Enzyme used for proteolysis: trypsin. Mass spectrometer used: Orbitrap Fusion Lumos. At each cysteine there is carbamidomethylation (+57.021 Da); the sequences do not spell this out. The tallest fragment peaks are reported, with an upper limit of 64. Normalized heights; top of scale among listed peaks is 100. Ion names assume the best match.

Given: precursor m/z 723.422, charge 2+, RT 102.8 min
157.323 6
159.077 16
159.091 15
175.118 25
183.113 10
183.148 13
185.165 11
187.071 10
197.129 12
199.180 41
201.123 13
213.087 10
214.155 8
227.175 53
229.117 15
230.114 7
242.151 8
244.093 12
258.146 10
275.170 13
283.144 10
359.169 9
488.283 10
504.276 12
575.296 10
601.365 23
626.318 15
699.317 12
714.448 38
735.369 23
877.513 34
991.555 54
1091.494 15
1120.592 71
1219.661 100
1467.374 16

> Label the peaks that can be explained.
{"175.118": "y1 +R", "488.283": "y4 +EIA", "601.365": "y5 +I", "714.448": "y6 +L", "877.513": "y7 +Y", "991.555": "y8 +N", "1120.592": "y9 +E", "1219.661": "y10 +V", "227.175": "b2 +IL", "199.180": "a2", "201.123": "internal VE-CO", "229.117": "internal VE", "244.093": "internal EN"}

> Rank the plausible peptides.
ILVENYLIEIAR, probability 0.99

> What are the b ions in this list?
b2.

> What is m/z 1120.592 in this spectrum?
m/z 1120.592 is identified as y9, representing the last 9 residues (ENYLIEIAR), charge 1+.